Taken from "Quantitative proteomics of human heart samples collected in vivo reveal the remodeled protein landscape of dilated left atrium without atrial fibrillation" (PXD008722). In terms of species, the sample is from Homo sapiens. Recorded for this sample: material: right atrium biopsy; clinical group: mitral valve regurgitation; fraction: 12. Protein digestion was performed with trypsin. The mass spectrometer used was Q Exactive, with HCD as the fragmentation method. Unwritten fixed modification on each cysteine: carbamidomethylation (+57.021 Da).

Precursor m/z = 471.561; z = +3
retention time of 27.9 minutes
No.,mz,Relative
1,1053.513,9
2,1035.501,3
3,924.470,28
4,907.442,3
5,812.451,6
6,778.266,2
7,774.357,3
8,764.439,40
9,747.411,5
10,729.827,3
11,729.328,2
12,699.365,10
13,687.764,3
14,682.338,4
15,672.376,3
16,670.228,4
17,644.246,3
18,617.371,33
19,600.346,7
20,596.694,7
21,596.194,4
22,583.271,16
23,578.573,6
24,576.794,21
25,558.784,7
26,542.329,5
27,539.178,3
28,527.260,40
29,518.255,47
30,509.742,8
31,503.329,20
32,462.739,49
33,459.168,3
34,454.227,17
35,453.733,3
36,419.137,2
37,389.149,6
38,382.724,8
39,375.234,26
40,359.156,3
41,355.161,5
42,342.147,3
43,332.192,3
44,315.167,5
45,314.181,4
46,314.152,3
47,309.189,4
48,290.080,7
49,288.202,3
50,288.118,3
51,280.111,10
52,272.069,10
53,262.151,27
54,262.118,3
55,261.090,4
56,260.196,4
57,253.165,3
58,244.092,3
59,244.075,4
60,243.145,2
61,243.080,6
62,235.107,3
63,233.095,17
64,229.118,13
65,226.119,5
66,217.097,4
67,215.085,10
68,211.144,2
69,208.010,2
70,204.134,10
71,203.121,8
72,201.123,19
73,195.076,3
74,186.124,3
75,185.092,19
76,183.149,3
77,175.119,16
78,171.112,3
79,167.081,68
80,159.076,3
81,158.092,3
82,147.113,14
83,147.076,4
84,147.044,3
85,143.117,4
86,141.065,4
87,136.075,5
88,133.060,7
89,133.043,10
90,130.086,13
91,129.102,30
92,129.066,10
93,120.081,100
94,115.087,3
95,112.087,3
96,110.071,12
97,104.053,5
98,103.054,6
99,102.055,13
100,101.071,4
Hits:
  EMVECFNKISR (99%)
Chemical formula: C59H97N17O19S2; Calculated mass: 1411.6588 Da; Explained intensity: 60%; Bond coverage: 9 of 10; Taxon: Homo sapiens; Precursor neutral mass: 1411.661 Da
Fragment annotation: 102.055 a1 | 104.053 imm(M) | 112.087 imm(R-NH3) | 120.081 imm(F) | 133.043 imm(C(cam)) | 158.092 y1-NH3 | 175.119 y1 | 201.123 internal IS | 229.118 internal VE | 233.095 a2 | 243.080 b2-H2O | 243.145 internal NK | 261.090 b2 | 262.118 internal FN | 262.151 y2 | 272.069 internal EC-H2O | 290.080 internal EC | 309.189 y5++ | 342.147 b3-H2O | 375.234 y3 | 382.724 y6++ | 389.149 internal VEC | 453.733 y7-H2O++ | 454.227 y7-NH3++ | 462.739 y7++ | 503.329 y4 | 518.255 y8-H2O++ | 527.260 y8++ | 576.794 y9++ | 600.346 y5-NH3 | 617.371 y5 | 747.411 y6-NH3 | 764.439 y6 | 907.442 y7-NH3 | 924.470 y7 | 1035.501 y8-H2O | 1053.513 y8